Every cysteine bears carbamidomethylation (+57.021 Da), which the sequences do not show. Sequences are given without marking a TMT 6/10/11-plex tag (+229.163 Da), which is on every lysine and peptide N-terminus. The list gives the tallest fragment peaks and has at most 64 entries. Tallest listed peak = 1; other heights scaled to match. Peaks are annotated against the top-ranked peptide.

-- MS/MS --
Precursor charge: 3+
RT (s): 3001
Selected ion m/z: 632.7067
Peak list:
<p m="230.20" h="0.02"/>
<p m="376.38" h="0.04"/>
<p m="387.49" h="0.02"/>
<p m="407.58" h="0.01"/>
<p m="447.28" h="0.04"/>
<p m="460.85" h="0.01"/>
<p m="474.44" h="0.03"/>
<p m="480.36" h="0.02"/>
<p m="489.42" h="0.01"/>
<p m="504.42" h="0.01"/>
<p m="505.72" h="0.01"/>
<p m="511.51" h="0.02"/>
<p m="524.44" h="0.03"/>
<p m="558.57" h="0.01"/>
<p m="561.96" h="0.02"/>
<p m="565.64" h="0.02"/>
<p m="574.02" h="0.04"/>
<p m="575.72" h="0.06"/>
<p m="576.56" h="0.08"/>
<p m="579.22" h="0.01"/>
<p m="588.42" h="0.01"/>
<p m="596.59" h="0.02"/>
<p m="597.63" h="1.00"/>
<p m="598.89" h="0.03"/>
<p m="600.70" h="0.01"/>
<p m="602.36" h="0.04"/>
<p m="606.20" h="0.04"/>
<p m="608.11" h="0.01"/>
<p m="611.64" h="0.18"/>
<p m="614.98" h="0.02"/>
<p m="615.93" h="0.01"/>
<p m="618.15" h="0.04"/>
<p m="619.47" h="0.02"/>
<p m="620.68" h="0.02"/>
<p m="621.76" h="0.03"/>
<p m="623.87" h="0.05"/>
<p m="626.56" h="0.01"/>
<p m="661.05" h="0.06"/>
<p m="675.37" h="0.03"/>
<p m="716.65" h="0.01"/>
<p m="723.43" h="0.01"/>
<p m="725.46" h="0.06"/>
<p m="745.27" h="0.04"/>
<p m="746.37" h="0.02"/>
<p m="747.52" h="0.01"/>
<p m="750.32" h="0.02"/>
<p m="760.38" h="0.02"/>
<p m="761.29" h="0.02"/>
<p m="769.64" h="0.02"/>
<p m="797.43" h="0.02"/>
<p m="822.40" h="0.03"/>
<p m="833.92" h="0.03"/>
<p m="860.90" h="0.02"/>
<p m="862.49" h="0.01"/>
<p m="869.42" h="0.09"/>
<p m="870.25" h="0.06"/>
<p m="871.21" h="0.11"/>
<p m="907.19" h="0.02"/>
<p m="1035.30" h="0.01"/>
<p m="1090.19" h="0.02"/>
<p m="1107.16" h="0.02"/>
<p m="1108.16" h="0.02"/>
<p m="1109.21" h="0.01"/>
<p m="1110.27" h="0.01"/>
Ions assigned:
y1	376.38
b3 2+	387.49
y2	447.28
b7 2+	611.64
b8 2+	661.05
y4	675.37
b9 2+	725.46
b10 2+	761.29
Leading candidate: GKEFTEAVEAK (99%)
Modified residues: only the fixed ones
Formula: C77[13C]12H145N16[15N]3O25
Calculated mass: 1895.0973 Da
Mass error: +0.5 ppm
Protein match: Prohibitin 1 (PHB1, P35232)
Measured neutral mass: 1895.098 Da
Peptide ends: one end was not made by the enzyme

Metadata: Sampled organism(s): Homo sapiens. Recorded for this sample: run type: fraction series; material: hiPSC-derived pancreatic endocrine cells and adult pancreatic islets (mixed in TMT pool); extract: basic pH reversed-phase peptide fraction. Cleaved with trypsin. Which instrument and fragmentation? Orbitrap Fusion and CID. Fragment tolerance: 0.5 m/z.